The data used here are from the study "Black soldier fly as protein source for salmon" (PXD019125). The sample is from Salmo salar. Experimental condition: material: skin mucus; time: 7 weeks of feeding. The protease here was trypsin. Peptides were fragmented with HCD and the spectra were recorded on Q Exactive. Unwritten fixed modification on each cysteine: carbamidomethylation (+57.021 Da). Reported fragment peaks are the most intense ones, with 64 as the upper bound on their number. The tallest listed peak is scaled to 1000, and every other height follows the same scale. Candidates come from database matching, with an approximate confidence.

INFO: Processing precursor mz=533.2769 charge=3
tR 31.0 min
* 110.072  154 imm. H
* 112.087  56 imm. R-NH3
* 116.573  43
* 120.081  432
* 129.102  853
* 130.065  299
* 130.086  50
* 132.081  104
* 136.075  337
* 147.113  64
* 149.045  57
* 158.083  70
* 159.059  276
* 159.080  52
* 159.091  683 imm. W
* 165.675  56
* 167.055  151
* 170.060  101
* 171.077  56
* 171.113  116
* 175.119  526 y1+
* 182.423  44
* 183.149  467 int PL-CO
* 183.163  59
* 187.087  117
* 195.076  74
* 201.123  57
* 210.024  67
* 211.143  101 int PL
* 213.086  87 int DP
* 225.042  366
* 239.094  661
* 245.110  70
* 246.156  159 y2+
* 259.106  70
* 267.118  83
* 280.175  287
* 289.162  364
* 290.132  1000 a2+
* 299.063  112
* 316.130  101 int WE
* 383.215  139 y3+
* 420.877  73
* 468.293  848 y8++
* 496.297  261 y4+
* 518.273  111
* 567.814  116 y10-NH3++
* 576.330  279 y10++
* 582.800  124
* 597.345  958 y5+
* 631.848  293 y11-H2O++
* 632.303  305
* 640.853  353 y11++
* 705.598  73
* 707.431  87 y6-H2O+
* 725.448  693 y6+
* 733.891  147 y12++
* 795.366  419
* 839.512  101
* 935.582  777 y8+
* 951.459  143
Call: MWETDPLKTIHAR, probability 0.99
Modified residues: none
Calculated monoisotopic mass: 1596.8082 Da
Mass error: +0.4 ppm
Share of listed intensity explained: 55%
Bond coverage: 10 of 12
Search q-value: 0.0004
Species: Salmo salar
Neutral mass: 1596.809 Da
Residues the ladder does not order: T4-D5, P6-L7